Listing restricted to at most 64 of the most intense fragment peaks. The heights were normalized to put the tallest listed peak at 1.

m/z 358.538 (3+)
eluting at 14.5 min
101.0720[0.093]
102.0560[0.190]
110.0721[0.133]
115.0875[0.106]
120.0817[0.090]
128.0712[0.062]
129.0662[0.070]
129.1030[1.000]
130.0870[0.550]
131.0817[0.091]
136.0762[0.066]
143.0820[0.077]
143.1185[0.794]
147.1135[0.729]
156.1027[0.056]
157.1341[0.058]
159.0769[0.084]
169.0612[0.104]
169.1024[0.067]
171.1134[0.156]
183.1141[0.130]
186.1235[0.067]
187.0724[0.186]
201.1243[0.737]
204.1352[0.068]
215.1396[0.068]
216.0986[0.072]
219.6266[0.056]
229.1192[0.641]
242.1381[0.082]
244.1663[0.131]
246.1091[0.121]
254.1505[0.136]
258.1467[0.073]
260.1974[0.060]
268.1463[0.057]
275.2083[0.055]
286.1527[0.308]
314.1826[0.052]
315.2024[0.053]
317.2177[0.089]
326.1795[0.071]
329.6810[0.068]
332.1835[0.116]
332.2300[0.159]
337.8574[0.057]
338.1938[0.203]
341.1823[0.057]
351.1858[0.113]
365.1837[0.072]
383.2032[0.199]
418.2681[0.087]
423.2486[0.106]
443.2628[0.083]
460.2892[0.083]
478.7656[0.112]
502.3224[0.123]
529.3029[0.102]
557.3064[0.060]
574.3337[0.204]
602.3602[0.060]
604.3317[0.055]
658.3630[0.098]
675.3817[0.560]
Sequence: VEGITNQGKK, firm
Modifications: none
Elemental formula: C45H80N14O16
Matched intensity: 69%
Backbone bonds with an ion: 7 of 9
Protein: Ribosome-binding protein 1 (RRBP1, Q9P2E9)
Protein's organism: Homo sapiens
Neutral mass: 1072.592 Da
Fragment assignments: {"147.1135": "y1", "275.2083": "y2", "332.2300": "y3", "460.2892": "y4", "574.3337": "y5", "675.3817": "y6", "338.1938": "y6++", "423.2486": "y8++", "229.1192": "b2", "129.1030": "y1-H2O", "130.0870": "y1-NH3", "315.2024": "y3-NH3", "443.2628": "y4-NH3", "557.3064": "y5-NH3", "329.6810": "y6-NH3++", "478.7656": "y9-H2O++", "201.1243": "a2", "258.1467": "a3", "143.1185": "internal-GI-CO", "159.0769": "internal-EG-CO", "169.0612": "internal-EG-H2O", "171.1134": "internal-GI", "186.1235": "internal-GK", "187.0724": "internal-EG", "215.1396": "internal-IT", "216.0986": "internal-TN", "314.1826": "internal-QGK", "101.0720": "immonium Q", "102.0560": "immonium E"}

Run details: Organism: Homo sapiens. The sample: method: Q Exactive, LC-MS/MS. enzyme=trypsin. Fragmentation was carried out by HCD.